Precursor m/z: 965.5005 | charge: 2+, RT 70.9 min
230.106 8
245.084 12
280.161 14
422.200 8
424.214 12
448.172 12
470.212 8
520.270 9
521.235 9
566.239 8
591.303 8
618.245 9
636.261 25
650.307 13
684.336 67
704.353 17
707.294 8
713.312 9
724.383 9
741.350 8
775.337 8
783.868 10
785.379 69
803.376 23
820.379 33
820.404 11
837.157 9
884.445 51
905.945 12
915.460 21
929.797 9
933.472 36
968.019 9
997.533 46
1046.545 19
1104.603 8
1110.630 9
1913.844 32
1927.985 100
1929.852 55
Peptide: AASYGADALLIVTPYYNK, probability 99%
Monoisotopic mass: 1928.9884 Da | Precursor mass error: -1.0 ppm | Matched intensity: 49% | Backbone bonds with an ion: 9 of 17 | Measured neutral mass: 1928.986 Da | Cleavage: one end was not made by the enzyme
Peak labels: 424.21: y3, 521.24: b6, 618.25: b7-H2O, 636.26: b7, 684.34: y5, 707.29: b8, 785.38: y6, 820.38: b9, 884.45: y7, 915.46: b10-H2O, 933.47: b10, 997.53: y8, 1046.55: b11, 1110.63: y9

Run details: For digestion, trypsin was used.